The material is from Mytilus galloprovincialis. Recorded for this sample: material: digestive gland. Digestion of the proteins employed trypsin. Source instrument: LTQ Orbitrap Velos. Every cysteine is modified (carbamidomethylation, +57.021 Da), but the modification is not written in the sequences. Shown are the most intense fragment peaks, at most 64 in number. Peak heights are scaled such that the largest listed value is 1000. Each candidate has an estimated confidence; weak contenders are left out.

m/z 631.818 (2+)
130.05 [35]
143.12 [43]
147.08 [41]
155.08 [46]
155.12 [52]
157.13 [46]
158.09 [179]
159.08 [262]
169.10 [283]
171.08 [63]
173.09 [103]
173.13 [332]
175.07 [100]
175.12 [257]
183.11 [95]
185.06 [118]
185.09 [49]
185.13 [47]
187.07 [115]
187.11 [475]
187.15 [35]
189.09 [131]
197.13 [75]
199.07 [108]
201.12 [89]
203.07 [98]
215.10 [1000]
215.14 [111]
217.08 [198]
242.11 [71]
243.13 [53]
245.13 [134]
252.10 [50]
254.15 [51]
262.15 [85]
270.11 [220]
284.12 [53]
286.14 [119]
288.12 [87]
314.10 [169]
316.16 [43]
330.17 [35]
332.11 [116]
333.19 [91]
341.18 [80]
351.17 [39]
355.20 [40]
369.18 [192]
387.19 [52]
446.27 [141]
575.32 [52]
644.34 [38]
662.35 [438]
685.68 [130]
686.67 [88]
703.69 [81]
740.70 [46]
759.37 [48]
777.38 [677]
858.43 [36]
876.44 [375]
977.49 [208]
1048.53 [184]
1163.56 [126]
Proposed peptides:
* VDATVDSELASR, probability 0.99
PTMs: none | Calculated mass: 1261.6150 Da | Protein: Protein disulfide-isomerase (MGAL_10B042352, A0A8B6BL85) | Residues: 211-222 | Neutral mass: 1261.621 Da | Order not shown by the fragments: none
Assigned peaks: 175.12 [y1 +R]; 262.15 [y2 +S]; 333.19 [y3 +A]; 446.27 [y4 +L]; 575.32 [y5 +E]; 662.35 [y6 +S]; 777.38 [y7 +D]; 876.44 [y8 +V]; 977.49 [y9 +T]; 1048.53 [y10 +A]; 1163.56 [y11 +D]; 215.10 [b2 +VD]; 286.14 [b3 +A]; 387.19 [b4 +T]; 158.09 [y1-NH3]; 245.13 [y2-NH3]; 316.16 [y3-NH3]; 644.34 [y6-H2O]; 759.37 [y7-H2O]; 858.43 [y8-H2O]; 369.18 [b4-H2O]; 187.11 [a2]; 155.08 [internal AT-H2O]; 157.13 [internal LA-CO]; 159.08 [internal AS]; 173.09 [internal AT]; 173.13 [internal TV-CO]; 175.07 [internal DS-CO]; 183.11 [internal TV-H2O]; 185.06 [internal DS-H2O]; 185.13 [internal LA]; 187.07 [internal DA]; 189.09 [internal SE-CO]; 199.07 [internal SE-H2O]; 201.12 [internal TV]; 203.07 [internal DS]; 215.14 [internal EL-CO]; 217.08 [internal SE]; 243.13 [internal EL]; 270.11 [internal DAT-H2O]; 288.12 [internal DAT]; 314.10 [internal DSE-H2O]; 330.17 [internal SEL]; 332.11 [internal DSE]